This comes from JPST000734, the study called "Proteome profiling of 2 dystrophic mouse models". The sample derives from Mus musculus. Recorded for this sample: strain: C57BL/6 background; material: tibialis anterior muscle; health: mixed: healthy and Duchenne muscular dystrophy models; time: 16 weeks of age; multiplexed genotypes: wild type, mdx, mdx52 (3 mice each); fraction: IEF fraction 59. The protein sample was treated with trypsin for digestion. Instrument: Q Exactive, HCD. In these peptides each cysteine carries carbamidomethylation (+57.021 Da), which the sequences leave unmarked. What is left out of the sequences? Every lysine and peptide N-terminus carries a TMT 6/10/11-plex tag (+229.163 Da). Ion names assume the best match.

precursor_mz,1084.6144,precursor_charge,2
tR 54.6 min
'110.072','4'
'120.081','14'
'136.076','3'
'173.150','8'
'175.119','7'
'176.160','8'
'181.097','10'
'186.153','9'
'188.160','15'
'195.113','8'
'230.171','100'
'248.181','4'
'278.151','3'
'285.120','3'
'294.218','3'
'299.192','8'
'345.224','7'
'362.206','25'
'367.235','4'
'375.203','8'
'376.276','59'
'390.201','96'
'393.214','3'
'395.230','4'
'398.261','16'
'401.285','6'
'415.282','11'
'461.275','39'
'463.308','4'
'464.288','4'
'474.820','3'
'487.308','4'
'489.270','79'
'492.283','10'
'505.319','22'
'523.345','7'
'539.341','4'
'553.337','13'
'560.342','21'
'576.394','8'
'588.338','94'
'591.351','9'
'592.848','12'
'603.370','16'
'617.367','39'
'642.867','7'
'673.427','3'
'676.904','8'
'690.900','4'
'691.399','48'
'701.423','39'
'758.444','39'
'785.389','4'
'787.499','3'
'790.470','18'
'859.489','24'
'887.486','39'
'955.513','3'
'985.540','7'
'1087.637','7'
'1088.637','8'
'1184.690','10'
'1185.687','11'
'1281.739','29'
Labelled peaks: 376.28 -> y(1) +K, 505.32 -> y(2) +E, 691.40 -> y(3) +W, 790.47 -> y(4) +V, 1087.64 -> y(7) +PTV, 1184.69 -> y(8) +P, 592.85 -> y(8)++, 1281.74 -> y(9) +P, 390.20 -> b(1) +C, 489.27 -> b(2) +V, 588.34 -> b(3) +V, 701.42 -> b(4) +L, 758.44 -> b(5) +G, 887.49 -> b(6) +E, 487.31 -> y(2)-H2O, 362.21 -> a(1), 461.28 -> a(2), 560.34 -> a(3), 673.43 -> a(4), 859.49 -> a(6), 195.11 -> int(PP), 393.21 -> int(PPPT), 395.23 -> int(PPTV), 492.28 -> int(PPPTV), 591.35 -> int(PPPTVV), 230.17 -> cleaved tag, 1088.64 -> y(7) 13C, 1185.69 -> y(8) 13C
Proposed peptide: CVVLGEPPPTVVWEK
How sure: 0.99
Calculated mass: 2167.2117 Da | Precursor error: +1.2 ppm | Matched intensity: 75% | Cleavages seen: 12 of 14 | Protein: Obscurin-like protein 1 (Obsl1, D3YYU8) | Protein positions: 33-47 | Observed mass: 2167.214 Da | Residues the ladder does not order: P9-V11